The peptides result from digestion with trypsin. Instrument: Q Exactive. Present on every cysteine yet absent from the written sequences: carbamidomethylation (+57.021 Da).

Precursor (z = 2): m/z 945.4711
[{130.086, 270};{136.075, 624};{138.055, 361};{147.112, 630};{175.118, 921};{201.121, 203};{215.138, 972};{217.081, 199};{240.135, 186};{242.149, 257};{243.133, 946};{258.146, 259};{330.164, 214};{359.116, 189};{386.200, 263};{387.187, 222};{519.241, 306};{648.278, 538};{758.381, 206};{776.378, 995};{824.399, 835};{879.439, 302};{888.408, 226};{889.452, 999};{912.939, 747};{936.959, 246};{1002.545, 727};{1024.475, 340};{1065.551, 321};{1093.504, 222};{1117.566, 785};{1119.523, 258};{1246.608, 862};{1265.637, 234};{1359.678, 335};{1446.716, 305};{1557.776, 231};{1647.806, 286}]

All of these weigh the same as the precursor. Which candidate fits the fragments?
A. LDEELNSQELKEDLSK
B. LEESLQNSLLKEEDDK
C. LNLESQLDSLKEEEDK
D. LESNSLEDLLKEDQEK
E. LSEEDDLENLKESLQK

Result: D, LESNSLEDLLKEDQEK. How many b and y ions does each candidate match? 1 for A, 4 for B, 1 for C, 15 for D and 3 for E.

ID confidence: 0.99
Assignments: 130.09 (y1-NH3) | 147.11 (y1) | 201.12 (internal SL) | 215.14 (a2) | 217.08 (internal ES) | 243.13 (b2) | 258.15 (y2-H2O) | 330.16 (b3) | 386.20 (y3-H2O) | 387.19 (y3-NH3) | 519.24 (y4) | 648.28 (y5) | 758.38 (y6-H2O) | 776.38 (y6) | 824.40 (y14++) | 888.41 (b8) | 889.45 (y7) | 936.96 (precursor-NH3++) | 1002.55 (y8) | 1117.57 (y9) | 1246.61 (y10) | 1359.68 (y11) | 1446.72 (y12) | 1647.81 (y14)